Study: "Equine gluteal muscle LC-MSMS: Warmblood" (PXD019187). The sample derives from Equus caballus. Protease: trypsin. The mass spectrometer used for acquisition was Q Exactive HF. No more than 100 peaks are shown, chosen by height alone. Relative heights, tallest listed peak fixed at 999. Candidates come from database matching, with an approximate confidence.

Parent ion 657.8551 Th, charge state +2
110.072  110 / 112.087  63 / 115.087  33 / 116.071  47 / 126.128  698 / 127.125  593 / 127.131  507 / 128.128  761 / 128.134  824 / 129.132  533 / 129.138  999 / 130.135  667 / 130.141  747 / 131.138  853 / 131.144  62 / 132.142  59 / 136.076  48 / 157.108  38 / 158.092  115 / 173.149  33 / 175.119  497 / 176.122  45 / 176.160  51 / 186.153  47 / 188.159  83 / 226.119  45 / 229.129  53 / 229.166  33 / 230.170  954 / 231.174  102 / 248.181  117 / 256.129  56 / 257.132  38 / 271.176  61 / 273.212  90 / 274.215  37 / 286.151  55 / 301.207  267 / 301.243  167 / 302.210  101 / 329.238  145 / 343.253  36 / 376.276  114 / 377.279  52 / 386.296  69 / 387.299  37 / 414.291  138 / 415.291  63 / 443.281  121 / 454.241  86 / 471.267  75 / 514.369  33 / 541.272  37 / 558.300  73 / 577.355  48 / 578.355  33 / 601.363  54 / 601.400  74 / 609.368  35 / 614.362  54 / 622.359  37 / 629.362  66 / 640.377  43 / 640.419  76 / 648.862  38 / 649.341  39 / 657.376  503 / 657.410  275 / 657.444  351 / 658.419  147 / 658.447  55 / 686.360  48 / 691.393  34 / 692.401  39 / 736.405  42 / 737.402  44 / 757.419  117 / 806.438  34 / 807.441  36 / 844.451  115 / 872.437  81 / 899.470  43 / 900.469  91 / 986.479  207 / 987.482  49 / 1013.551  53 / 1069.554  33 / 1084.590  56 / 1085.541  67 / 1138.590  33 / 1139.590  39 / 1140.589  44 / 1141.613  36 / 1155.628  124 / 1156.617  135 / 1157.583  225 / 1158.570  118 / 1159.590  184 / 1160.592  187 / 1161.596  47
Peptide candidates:
#1 (tmt)-VNWQSPAGAR | firm, 99%
PTMs: a TMT 6/10/11-plex tag on the N-terminus
Chemical formula: C55[13C]4H92N17[15N]O16
Bond coverage: 7 of 9
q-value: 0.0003
Taxon: Equus caballus
Order not shown by the fragments: P6-G8
Peaks accounted for: imm. R-NH3 = 112.09, reporter = 126.13, reporter = 127.13, reporter = 127.13, reporter = 128.13, reporter = 128.13, reporter = 129.13, reporter = 129.14, reporter = 130.14, reporter = 130.14, reporter = 131.14, reporter = 131.14, reporter M+1 = 132.14, y1-H2O = 157.11, y1-NH3 = 158.09, y1 = 175.12, y1 M+1 = 176.12, internal PAG = 226.12, y2-NH3 = 229.13, whole tag = 230.17, whole tag M+1 = 231.17, internal SPA = 256.13, y3-NH3 = 286.15, a1 = 301.24, b1 = 329.24, b2 = 443.28, y5-NH3 = 454.24, y5 = 471.27, y6-NH3 = 541.27, y6 = 558.30, a3 = 601.36, b3 = 629.36, p-NH3++ = 649.34, y7 = 686.36, b4 = 757.42, b5 = 844.45, y8 = 872.44, y9 = 986.48, y9 M+1 = 987.48, b8 = 1069.55, b9 = 1140.59